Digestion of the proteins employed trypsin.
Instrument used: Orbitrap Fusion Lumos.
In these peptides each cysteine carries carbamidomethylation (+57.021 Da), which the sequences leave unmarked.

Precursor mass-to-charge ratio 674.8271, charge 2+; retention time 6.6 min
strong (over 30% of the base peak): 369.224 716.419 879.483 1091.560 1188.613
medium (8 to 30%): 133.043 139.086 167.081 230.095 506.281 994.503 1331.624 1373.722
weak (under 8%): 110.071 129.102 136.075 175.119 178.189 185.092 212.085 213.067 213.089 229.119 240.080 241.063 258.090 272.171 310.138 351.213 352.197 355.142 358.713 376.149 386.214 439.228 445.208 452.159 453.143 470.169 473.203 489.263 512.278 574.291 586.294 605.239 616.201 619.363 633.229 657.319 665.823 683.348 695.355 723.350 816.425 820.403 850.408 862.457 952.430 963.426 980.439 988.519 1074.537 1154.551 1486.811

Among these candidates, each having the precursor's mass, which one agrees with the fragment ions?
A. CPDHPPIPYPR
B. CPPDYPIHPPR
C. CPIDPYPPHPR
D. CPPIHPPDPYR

Which one? B, CPPDYPIHPPR. b and y ions with a match: 5 for A, 15 for B, 6 for C and 6 for D.

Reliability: almost certain, 99%
Marked peaks:
H immonium	110.071
a1	133.043
Y immonium	136.075
y1	175.119
int PD-CO	185.092
int PD	213.089
a2	230.095
b2-H2O	240.080
b2	258.090
y2	272.171
int PPD	310.138
y3-H2O	351.213
y3-NH3	352.197
b3	355.142
y6 2+	358.713
y3	369.224
int PDY	376.149
b4-H2O	452.159
b4	470.169
int PPDY	473.203
y4	506.281
y10-NH3 2+	586.294
a5	605.239
y5	619.363
b5	633.229
p-H2O 2+	665.823
y6	716.419
y7-NH3	862.457
y7	879.483
y8	994.503
y9-NH3	1074.537
y9	1091.560
y10	1188.613